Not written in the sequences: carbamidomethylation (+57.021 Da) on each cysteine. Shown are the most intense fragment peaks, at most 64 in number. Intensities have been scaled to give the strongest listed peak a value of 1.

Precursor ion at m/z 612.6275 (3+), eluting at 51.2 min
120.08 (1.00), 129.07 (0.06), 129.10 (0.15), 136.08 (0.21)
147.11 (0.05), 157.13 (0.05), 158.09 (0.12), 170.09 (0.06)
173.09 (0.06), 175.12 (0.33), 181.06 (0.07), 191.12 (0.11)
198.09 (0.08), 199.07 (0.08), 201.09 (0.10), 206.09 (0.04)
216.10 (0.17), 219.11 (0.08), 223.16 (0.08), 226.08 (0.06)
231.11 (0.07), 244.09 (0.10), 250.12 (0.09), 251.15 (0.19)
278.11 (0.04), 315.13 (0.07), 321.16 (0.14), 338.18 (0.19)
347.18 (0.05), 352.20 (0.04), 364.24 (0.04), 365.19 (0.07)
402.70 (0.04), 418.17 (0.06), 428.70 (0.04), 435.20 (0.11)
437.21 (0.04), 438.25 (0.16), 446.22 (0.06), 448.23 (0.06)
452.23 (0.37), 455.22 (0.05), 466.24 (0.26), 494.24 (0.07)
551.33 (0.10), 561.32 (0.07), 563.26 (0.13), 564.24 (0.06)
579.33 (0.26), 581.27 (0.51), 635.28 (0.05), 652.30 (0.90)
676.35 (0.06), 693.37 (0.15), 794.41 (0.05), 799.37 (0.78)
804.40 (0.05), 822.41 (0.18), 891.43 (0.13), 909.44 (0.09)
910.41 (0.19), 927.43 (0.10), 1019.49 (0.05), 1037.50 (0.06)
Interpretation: GGTLHLNESQFAENYR
Confidence in the match: almost certain
Chemical formula: C79H118N24O27 | Explained intensity: 91% | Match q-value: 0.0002 | Protein match: Oligopeptide/dipeptide ABC transporter, periplasmic peptide-binding protein, putative (TDE_0985, Q73P15) | Observed mass: 1834.861 Da
Matched peaks: imm(F) = 120.08; imm(Y) = 136.08; y1-NH3 = 158.09; internal AE-CO = 173.09; y1 = 175.12; internal FA-CO = 191.12; b3-H2O = 198.09; internal AE = 201.09; b3 = 216.10; internal FA = 219.11; internal LH-CO = 223.16; internal NE-H2O = 226.08; internal NE = 244.09; internal NY-CO = 250.12; internal LH = 251.15; internal NY = 278.11; internal AEN = 315.13; y2-NH3 = 321.16; y2 = 338.18; internal TLH = 352.20; internal LHL = 364.24; internal HLN = 365.19; b8-H2O++ = 402.70; y3-NH3 = 435.20; a5 = 438.25; b9-H2O++ = 446.22; b5-H2O = 448.23; y3 = 452.23; b5 = 466.24; internal HLNE = 494.24; a6 = 551.33; b6-H2O = 561.32; y4-H2O = 563.26; y4-NH3 = 564.24; b6 = 579.33; y4 = 581.27; y5-NH3 = 635.28; y5 = 652.30; b7-NH3 = 676.35; b7 = 693.37; a8 = 794.41; y6 = 799.37; b8-H2O = 804.40; b8 = 822.41; b9-H2O = 891.43; b9 = 909.44; y7-NH3 = 910.41; y7 = 927.43; b10-H2O = 1019.49; b10 = 1037.50

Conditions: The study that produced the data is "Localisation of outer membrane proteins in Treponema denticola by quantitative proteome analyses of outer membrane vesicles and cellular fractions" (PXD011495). Sample from Treponema denticola ATCC 35405. Conditions of this sample: strain: ATCC 35405. Proteolysis: trypsin. MS/MS acquired on Q Exactive.